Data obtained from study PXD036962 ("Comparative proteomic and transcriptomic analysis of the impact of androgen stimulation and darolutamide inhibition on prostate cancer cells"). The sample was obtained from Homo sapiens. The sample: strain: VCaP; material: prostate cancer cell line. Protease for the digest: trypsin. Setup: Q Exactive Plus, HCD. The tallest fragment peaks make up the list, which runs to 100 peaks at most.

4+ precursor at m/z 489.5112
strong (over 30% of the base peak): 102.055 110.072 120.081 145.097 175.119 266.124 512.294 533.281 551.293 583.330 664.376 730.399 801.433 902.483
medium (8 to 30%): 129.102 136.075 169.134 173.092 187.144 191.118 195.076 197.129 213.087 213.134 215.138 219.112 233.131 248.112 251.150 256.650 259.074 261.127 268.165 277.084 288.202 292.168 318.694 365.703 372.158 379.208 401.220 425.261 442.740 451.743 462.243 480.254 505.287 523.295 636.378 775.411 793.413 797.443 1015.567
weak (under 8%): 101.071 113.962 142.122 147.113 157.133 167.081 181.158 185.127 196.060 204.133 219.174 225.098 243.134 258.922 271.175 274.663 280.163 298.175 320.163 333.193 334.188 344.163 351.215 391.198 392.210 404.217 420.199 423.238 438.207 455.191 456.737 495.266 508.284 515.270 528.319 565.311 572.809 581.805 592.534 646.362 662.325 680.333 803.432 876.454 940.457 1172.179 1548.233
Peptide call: GAHLTALEM[Oxidation]LTAFASHIR
P(correct): 99%
Modifications: oxidation on M9
Formula: C86H139N25O25S
Theoretical neutral mass: 1954.0095 Da
Error: +3.2 ppm
Intensity explained: 82%
Species: Homo sapiens
Measured neutral mass: 1954.016 Da
Identified fragments:
101.071	a2
102.055	immonium E
110.072	immonium H
120.081	immonium F
145.097	int TA-CO
157.133	int AL-CO
173.092	int TA
175.119	y1
185.127	int AL
187.144	int LT-CO
191.118	int AF-CO
197.129	int LT-H2O
213.134	y3²⁺
215.138	int LT
219.112	int AF
225.098	int SH
233.131	int M[Oxidation]L-CO
243.134	int LE
248.112	b3-H2O
251.150	int HL
256.650	y4²⁺
259.074	int EM[Oxidation]-H2O
261.127	int M[Oxidation]L
266.124	b3
271.175	y2-NH3
277.084	int EM[Oxidation]
288.202	y2
292.168	y5²⁺
320.163	int TAF
351.215	a4
365.703	y6²⁺
379.208	b4
391.198	int TAFA
401.220	y7²⁺
425.261	y3
442.740	y8-H2O²⁺
451.743	y8²⁺
462.243	b5-H2O
480.254	b5
495.266	y4-NH3
508.284	y9²⁺
512.294	y4
523.295	a6
533.281	b6-H2O
551.293	b6
581.805	y10²⁺
583.330	y5
636.378	a7
646.362	b7-H2O
664.376	b7
730.399	y6
775.411	b8-H2O
793.413	b8
801.433	y7
876.454	b9-CH4SO
902.483	y8
940.457	b9
1015.567	y9